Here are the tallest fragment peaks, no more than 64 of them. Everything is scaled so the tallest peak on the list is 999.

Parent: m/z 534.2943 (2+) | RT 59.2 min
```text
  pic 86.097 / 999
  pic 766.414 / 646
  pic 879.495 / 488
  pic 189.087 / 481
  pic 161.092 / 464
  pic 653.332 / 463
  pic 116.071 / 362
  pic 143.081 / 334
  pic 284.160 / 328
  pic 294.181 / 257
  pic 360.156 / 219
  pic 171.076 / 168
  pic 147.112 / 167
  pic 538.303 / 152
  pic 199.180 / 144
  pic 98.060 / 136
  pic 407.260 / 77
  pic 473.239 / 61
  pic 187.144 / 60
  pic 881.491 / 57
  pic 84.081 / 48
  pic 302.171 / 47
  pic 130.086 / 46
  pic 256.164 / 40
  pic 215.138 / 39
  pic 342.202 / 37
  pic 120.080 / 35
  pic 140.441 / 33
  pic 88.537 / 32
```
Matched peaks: 147.11: y1; 294.18: y2; 407.26: y3; 538.30: y4; 653.33: y5; 766.41: y6; 879.50: y7; 189.09: b2; 302.17: b3; 130.09: y1-NH3; 171.08: b2-H2O; 284.16: b3-H2O; 161.09: a2; 187.14: internal-TL-CO; 215.14: internal-TL; 342.20: internal-LLD; 360.16: internal-LDM; 473.24: internal-LLDM; 84.08: imm K-NH3; 86.10: imm L/I; 120.08: imm F
Match: STLLDMLFK (99%)
Modified residues: none
Precursor error: +0.7 ppm
Intensity explained: 82%
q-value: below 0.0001
Organism: Nezara viridula
Precursor neutral mass: 1066.574 Da
Residues whose order the peaks leave open: S1-T2

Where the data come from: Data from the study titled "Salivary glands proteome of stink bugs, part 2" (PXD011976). Taxonomy: Nezara viridula. Sample conditions: material: salivary glands; sex and stage: mature female; extract: soluble protein extract, trypsin digest. Protease for the digest: trypsin. Run on Q Exactive Plus.